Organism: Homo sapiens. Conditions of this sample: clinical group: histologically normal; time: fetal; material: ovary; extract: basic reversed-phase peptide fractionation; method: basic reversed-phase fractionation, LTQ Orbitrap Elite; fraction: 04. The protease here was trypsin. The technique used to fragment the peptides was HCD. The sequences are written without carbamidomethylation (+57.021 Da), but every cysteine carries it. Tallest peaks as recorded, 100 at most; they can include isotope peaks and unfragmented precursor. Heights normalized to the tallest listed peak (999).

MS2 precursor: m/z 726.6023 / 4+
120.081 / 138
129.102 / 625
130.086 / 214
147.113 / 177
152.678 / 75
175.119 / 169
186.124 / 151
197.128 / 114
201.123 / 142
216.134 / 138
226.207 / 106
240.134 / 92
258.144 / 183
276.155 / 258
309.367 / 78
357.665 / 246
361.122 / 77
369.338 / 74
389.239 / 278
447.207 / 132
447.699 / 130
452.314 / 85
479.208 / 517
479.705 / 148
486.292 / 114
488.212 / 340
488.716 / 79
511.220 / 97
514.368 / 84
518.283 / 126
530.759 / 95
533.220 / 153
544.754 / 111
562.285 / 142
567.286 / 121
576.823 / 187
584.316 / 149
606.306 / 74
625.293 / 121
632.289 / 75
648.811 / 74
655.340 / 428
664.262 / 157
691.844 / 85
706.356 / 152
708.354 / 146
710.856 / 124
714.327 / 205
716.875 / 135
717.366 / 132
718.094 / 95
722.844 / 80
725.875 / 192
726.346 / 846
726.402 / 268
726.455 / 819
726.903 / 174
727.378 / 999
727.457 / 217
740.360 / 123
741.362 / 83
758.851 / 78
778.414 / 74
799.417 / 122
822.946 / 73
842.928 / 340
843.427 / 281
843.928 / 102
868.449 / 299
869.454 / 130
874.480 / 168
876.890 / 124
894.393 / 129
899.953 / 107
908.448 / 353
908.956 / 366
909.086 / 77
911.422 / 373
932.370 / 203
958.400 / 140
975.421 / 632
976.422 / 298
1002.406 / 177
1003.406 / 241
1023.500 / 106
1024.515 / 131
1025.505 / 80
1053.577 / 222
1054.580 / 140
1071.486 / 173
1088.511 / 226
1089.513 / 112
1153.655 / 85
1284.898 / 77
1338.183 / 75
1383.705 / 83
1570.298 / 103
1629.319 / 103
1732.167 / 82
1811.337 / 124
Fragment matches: 129.102 = y(1)-H2O; 130.086 = y(1)-NH3; 147.113 = y(1); 186.124 = int. GK; 216.134 = int. SK; 258.144 = y(2)-H2O; 276.155 = y(2); 357.665 = b(6)-NH3 2+; 389.239 = y(3); 479.208 = b(8)-H2O 2+; 479.705 = b(8)-H2O 2+ isotope; 488.212 = b(8) 2+; 488.716 = b(8) 2+ isotope; 518.283 = y(4); 544.754 = b(9) 2+; 562.285 = y(15) 3+; 567.286 = b(5)-NH3; 576.823 = y(10) 2+; 584.316 = b(5); 655.340 = y(5); 691.844 = y(12) 2+; 714.327 = b(6)-NH3; 799.417 = y(14) 2+; 842.928 = y(15) 2+; 843.427 = y(15) 2+ isotope; 843.928 = y(15) 2+ 2nd isotope; 868.449 = y(7); 869.454 = y(7) isotope; 908.448 = y(16) 2+; 908.956 = y(16) 2+ isotope; 911.422 = b(8)-CH4SO; 958.400 = b(8)-NH3; 975.421 = b(8); 976.422 = b(8) isotope; 1053.577 = y(9); 1054.580 = y(9) isotope; 1071.486 = b(9)-NH3; 1088.511 = b(9); 1089.513 = b(9) isotope
Shortlist:
  QLRADM(ox)EDLMSSKDDVGKNVHELEK (prob. 0.99)
PTMs: oxidation on M6
Theoretical neutral mass: 2902.3801 Da
Error: +0.0 ppm
Intensity explained: 49%
Backbone bonds with an ion: 14 of 24
Source protein: Myosin-10 (MYH10, P35580)
Protein positions: 1508-1532
Species: Homo sapiens
Precursor neutral mass: 2902.380 Da